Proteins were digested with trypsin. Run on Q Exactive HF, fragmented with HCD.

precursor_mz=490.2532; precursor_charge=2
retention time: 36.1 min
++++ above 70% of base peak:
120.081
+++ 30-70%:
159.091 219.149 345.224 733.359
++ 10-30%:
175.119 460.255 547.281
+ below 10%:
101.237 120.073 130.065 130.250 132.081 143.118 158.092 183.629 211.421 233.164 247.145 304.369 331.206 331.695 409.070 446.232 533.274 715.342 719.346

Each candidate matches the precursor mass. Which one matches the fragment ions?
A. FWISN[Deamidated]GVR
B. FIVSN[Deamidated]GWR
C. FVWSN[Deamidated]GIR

Option C.

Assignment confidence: high
Interpreted peaks:
120.081: Imm-F
158.092: y1-NH3
159.091: Imm-W
175.119: y1
219.149: a2
247.145: b2
345.224: y3
460.255: y4
547.281: y5
715.342: y6-H2O
733.359: y6